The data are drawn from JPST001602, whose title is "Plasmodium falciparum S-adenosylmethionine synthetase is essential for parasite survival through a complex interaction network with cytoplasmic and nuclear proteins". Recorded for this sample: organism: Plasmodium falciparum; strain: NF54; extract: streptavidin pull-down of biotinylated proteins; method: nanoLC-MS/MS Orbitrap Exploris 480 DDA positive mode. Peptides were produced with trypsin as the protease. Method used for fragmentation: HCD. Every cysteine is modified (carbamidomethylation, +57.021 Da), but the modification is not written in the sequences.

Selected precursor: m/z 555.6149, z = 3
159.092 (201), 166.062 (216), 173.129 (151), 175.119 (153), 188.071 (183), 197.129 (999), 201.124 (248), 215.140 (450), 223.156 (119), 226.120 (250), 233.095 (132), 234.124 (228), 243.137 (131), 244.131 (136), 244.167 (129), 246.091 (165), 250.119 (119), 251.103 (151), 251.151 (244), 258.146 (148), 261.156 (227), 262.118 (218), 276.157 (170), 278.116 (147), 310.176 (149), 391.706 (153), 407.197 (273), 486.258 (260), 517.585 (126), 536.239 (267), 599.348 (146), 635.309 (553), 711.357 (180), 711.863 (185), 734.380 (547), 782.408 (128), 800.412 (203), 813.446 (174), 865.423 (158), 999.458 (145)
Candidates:
1. DKEIINSMVVEMEK | 99%
Modifications: none
Formula: C70H121N17O25S2
Theoretical neutral mass: 1663.8161 Da
Explained intensity: 42%
Bond coverage: 9 of 13
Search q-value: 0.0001
Labelled peaks:
* 226.120 = b2-H2O
* 244.131 = b2
* 258.146 = y2-H2O
* 276.157 = y2
* 391.706 = b7-H2O++
* 407.197 = y3
* 486.258 = b4
* 536.239 = y4
* 599.348 = b5
* 635.309 = y5
* 711.357 = y12++
* 711.863 = y12++ iso1
* 734.380 = y6
* 782.408 = b7-H2O
* 800.412 = b7
* 865.423 = y7